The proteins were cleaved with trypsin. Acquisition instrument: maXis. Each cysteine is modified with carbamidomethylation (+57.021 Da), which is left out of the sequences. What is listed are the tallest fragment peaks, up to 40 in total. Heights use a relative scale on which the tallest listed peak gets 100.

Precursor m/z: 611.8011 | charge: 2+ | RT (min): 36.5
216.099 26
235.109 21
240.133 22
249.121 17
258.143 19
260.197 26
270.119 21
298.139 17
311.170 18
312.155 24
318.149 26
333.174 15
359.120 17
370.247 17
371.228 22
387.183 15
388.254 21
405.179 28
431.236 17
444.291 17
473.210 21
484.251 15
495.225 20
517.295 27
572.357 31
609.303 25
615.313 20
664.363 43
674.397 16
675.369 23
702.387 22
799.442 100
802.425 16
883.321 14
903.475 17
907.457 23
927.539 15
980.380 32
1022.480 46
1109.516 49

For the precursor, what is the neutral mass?
(m/z − 1.00728) × 2 = 1221.588 Da.

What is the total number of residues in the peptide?
10 residues in total.

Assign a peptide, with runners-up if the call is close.
LSDDQFEQLK
Match probability: 0.99

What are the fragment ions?
y2: 260.197
y3: 388.254
y4: 517.295
y5: 664.363
y7: 907.457
y8: 1022.480
y9: 1109.516
y3-H2O: 370.247
y3-NH3: 371.228
b3-H2O: 298.139
internal DDQ: 359.120
internal QFE: 405.179

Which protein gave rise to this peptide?
Lysine--tRNA ligase, chloroplastic/mitochondrial (OVA5, Q9LJE2), residues 172 to 181 (other genes whose proteins hold it: 2).